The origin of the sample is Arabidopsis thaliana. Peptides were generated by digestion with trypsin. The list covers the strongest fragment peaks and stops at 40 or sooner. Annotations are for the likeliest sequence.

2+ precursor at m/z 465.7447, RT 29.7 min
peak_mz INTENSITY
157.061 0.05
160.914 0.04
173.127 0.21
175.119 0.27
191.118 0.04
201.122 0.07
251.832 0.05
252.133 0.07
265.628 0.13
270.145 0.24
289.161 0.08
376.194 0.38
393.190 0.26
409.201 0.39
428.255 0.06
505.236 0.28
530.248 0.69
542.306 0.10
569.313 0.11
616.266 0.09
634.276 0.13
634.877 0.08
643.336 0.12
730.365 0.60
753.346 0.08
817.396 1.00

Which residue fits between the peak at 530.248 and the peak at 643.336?
The match is leucine or isoleucine (L/I): gap 113.088, residue mass 113.084.

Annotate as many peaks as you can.
175.119 = y1, 393.190 = y3, 530.248 = y4, 265.628 = y4^2+, 643.336 = y5, 730.365 = y6, 817.396 = y7, 409.201 = y7^2+, 201.122 = b2, 270.145 = b3-H2O, 173.127 = a2

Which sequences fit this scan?
1. ISSIHSMR	99%

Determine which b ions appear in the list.
b2.